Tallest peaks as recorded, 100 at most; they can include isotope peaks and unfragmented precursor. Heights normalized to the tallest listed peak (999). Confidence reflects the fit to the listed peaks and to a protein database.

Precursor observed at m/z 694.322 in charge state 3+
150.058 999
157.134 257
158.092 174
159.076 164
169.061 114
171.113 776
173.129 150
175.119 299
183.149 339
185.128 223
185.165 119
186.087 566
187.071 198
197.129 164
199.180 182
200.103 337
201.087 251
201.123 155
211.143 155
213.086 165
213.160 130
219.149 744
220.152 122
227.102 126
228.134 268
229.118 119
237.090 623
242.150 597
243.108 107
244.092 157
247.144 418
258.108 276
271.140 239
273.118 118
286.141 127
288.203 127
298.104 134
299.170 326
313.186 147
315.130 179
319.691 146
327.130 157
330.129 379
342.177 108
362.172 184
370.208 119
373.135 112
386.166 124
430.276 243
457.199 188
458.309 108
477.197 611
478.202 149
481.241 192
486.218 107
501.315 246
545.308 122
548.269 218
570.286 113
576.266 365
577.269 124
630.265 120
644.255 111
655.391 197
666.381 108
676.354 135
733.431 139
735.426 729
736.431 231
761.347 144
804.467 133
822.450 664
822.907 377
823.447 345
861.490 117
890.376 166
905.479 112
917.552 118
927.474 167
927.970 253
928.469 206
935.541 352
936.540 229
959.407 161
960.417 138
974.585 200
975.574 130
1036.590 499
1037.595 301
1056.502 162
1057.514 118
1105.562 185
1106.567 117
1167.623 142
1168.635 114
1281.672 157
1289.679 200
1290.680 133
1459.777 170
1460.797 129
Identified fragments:
150.058: y1 +M
237.090: y2 +S
247.144: b2 +FV
362.172: b3 +D
477.197: b4 +D
576.266: b5 +V
761.347: b7 +GQ
959.407: b9-H2O
219.149: a2
548.269: a5
258.108: internal-DAA
271.140: internal-AAQ
273.118: internal-NAS
299.170: internal-AIN
313.186: internal-QAI
315.130: internal-GQE
330.129: internal-VDD
342.177: internal-AAQA
370.208: internal-AINA
386.166: internal-DAAQ
220.152: a2 M+1
478.202: b4 M+1
577.269: b5 M+1
960.417: b9-H2O M+1
Match: FVDDVGQESIDAAQAINASM, highly likely, 90%
Calculated mass: 2079.9419 Da; Explained intensity: 30%; Backbone bonds with an ion: 7 of 19; Protein match: TRAP transporter solute receptor, DctP family (SPO2628, Q5LQ68); Location: 314-333; Organism: Ruegeria pomeroyi; Measured neutral mass: 2079.944 Da

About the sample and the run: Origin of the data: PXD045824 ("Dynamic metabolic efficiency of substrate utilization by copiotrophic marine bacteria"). Species listed for the study: Alteromonas macleodii and Ruegeria pomeroyi DSS-3. Recorded for this sample: strain: DSS-3; material: cells; medium: acetate. Digestion was done with trypsin. What were the spectra measured on? Orbitrap Fusion.